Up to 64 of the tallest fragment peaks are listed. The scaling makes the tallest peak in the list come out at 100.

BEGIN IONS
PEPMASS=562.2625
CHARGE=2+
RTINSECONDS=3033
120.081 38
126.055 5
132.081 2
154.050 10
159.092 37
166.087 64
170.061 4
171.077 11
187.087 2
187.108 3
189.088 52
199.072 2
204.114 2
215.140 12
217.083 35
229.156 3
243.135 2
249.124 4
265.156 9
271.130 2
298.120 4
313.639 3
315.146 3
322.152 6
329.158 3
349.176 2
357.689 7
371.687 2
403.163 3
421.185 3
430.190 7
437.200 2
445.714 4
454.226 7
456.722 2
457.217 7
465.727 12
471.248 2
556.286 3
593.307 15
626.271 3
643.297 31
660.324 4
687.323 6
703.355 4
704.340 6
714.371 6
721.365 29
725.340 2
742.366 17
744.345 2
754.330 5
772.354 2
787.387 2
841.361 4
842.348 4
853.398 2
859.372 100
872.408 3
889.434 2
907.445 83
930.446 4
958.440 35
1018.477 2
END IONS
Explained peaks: 166.087 y1, 265.156 y2, 437.200 y4, 593.307 y5, 721.365 y6, 907.445 y7, 454.226 y7^2+, 217.083 b2, 403.163 b3, 687.323 b5, 744.345 b6, 859.372 b7, 430.190 b7^2+, 958.440 b8, 703.355 y6-H2O, 704.340 y6-NH3, 889.434 y7-H2O, 445.714 y7-NH3^2+, 1018.477 y8-H2O, 199.072 b2-H2O, 841.361 b7-H2O, 842.348 b7-NH3, 421.185 b7-H2O^2+, 189.088 a2, 930.446 a8, 315.146 int WQ, 329.158 int RGD, 457.217 int QRGD, 471.248 int WQR, 120.081 imm. F, 159.092 imm. W
Matches:
#1 SEWQRGDVF - 99%
Mods: none
Peptide ends: one end was not made by the enzyme

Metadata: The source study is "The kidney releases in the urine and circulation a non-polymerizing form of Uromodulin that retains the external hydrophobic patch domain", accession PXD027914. Sampled organism(s): Homo sapiens. Sample conditions: method: Orbitrap Fusion Lumos, chymotrypsin digest, EThcD. The peptides come from proteins digested with chymotrypsin. These are HCD spectra.